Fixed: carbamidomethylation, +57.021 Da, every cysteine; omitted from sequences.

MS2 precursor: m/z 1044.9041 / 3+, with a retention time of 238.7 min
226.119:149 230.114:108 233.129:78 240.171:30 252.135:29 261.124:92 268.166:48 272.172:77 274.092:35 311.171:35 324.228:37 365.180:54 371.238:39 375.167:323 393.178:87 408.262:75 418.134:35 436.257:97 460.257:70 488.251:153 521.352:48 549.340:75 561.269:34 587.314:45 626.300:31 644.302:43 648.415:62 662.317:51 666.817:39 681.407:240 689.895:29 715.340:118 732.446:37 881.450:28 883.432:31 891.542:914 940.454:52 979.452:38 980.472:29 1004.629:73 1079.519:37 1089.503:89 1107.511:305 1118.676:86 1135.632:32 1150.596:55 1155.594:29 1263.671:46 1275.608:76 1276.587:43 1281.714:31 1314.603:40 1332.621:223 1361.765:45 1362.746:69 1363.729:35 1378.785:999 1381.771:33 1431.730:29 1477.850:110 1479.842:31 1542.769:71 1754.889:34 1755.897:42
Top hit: TGAYPATGPYGAPAGPLIVPYNLPLPGGVVPR
Match confidence: very high, 99%
Modified residues: none
Chemical formula: C148H226N36O39
Bond coverage: 18 of 31
Order taken from the database: T1-A3, P5-A6, G8-Y10, G11-A12, P13-A14, P16-L17, P24-L25, P26-V29, P31-R32
Annotation: 272.17 (y2 +PR); 371.24 (y3 +V); 681.41 (y7); 891.54 (y9 +PL); 1004.63 (y10 +L); 1118.68 (y11 +N); 1281.71 (y12 +Y); 1378.79 (y13 +P); 689.90 (y13^2); 1477.85 (y14 +V); 230.11 (b3 +TGA); 393.18 (b4 +Y); 561.27 (b6 +PA); 662.32 (b7 +T); 979.45 (b10 +GPY); 1107.51 (b12 +GA); 1275.61 (b14 +PA); 1332.62 (b15 +G); 1542.77 (b17 +PL); 1754.89 (b19 +IV); 1361.77 (y13-17); 375.17 (b4-18); 644.30 (b7-18); 1089.50 (b12-18); 1314.60 (b15-18); 365.18 (a4); 1079.52 (a12); 226.12 (internal GAP); 233.13 (internal YP-28); 261.12 (internal YP); 268.17 (internal GPL); 311.17 (internal PGGV); 324.23 (internal PLI); 436.26 (internal PAGPL); 488.25 (internal PYNL); 549.34 (internal PAGPLI); 1755.90 (b19 isotope)

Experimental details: The sample is from Homo sapiens. Conditions of this sample: material: cell line; strain: OVCAR5. Method used for fragmentation: HCD.